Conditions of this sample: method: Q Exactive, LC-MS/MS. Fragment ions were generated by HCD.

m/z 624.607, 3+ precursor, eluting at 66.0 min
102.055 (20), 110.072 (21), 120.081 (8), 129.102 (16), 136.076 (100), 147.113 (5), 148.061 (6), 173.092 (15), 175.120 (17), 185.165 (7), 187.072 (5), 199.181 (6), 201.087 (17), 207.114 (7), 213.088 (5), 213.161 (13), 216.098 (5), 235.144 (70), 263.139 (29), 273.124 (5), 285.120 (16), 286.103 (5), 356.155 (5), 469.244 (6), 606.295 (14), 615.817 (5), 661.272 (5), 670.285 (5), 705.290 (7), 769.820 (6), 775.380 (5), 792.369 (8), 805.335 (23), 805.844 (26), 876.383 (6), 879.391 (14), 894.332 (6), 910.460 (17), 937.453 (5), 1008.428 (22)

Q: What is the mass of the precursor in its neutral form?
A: 1870.799 Da, obtained as 3 × (m/z − 1.00728).

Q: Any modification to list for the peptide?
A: No.

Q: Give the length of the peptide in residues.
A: Length: 17 residues.

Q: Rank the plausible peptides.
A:
* VYAEADSQESADHLAHE, very strong

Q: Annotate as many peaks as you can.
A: 136.076 is immonium Y, 235.144 is a2, 263.139 is b2, 805.844 is y15(2+) 13C, 805.335 is y15(2+), 1008.428 is y9, 110.072 is immonium H, 102.055 is immonium E, 201.087 is int AE, 285.120 is y2, 173.092 is int AE-CO, 606.295 is y5, 879.391 is y8, 792.369 is y7, 705.290 is y13(2+), 769.820 is y14(2+), 148.061 is y1, 469.244 is y4, 216.098 is int SQ, 356.155 is y3, 661.272 is y12-NH3(2+), 187.072 is int AD

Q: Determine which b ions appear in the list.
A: b2.

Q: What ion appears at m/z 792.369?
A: That's y7 at m/z 792.369, in other words the last 7 residues (ADHLAHE), charge 1+.